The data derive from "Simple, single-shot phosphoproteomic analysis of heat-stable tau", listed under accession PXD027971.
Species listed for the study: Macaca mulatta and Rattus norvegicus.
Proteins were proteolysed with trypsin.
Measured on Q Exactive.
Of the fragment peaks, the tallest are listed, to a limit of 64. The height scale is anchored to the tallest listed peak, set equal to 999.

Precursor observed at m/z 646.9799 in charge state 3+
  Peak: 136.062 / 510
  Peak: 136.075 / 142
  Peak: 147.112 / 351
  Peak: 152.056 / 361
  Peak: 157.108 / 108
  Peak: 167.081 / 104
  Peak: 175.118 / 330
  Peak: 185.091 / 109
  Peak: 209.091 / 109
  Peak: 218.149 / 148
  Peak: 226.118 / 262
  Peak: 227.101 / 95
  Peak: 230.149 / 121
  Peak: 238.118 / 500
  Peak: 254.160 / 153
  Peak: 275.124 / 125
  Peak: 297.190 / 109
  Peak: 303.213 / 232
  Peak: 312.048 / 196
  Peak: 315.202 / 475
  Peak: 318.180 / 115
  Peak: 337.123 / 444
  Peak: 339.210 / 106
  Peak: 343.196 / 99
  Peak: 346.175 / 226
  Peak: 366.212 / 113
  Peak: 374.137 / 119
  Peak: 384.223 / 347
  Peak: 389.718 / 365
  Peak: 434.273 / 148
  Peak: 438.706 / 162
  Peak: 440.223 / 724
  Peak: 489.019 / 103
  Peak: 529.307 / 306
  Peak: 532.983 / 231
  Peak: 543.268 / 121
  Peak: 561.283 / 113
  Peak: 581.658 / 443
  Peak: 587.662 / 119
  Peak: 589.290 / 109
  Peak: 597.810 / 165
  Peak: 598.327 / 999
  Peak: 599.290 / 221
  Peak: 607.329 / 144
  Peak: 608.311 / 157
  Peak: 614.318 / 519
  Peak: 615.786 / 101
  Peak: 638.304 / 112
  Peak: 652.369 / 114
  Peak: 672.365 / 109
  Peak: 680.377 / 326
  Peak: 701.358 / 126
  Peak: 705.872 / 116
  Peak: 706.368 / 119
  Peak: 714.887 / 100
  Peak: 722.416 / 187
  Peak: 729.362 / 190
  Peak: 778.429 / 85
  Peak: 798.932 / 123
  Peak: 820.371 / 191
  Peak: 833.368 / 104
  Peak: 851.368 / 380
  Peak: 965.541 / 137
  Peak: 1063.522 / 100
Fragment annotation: 147.112 = y(1) +K, 218.149 = y(2) +A, 315.202 = y(3) +P, 1063.522 = y(9), 254.160 = b(2) +RP, 440.223 = b(4) +AD, 438.706 = b(7)++ +IRS[+79.9663], 615.786 = b(10)++ +PEQ, 729.362 = b(12)++ +VK, 297.190 = y(3)-H2O, 384.223 = y(4)-H3PO4, 346.175 = y(6)-H2O++, 965.541 = y(9)-H3PO4, 701.358 = y(12)-H3PO4++, 778.429 = b(7)-H3PO4, 389.718 = b(7)-H3PO4++, 680.377 = b(12)-H3PO4++, 614.318 = p-H3PO4+++
Proposed peptides:
1) RPADIRS[+79.9663]PEQVKS[+79.9663]PAK (confidence 99%)
Elemental formula: C76H133N25O30P2 | Theoretical neutral mass: 1937.9125 Da | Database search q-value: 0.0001 | Residues whose order the peaks leave open: R1-P2, A3-D4, I5-S7, P8-Q10, V11-K12